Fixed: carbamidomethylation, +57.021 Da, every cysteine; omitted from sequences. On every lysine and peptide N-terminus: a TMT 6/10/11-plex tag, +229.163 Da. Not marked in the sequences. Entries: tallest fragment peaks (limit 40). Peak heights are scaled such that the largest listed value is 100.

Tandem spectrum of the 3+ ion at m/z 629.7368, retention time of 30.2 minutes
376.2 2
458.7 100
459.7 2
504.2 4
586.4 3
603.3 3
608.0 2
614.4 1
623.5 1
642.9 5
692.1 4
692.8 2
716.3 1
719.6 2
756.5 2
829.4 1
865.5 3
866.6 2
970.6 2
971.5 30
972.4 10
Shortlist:
- TKIDPSALVQK (secure, 99%)
Modified residues: only the fixed ones; Chemical formula: C77[13C]12H154N17[15N]3O23; Error: +4.0 ppm; Explained intensity: 85%; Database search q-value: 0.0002; Protein match: Ribosome biogenesis protein SLX9 homolog (SLX9, Q9NSI2); Residues: 56-66; Protein's organism: Homo sapiens; Neutral mass: 1886.189 Da
Assignments: 458.7 b4(2+), 971.5 y7, 972.4 y7 13C, 642.9 b8(2+), 504.2 y2, 603.3 y3, 376.2 y1

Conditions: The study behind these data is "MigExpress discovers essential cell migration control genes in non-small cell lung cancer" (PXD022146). The biological material was derived from Homo sapiens. Sample details: material: cultured cells (cell lysate); medium: RPMI with 10% FBS. The sample was digested using trypsin. The mass spectrometer used was Orbitrap Fusion Lumos, with CID as the fragmentation method. Expect fragment mass errors of up to 0.5 m/z.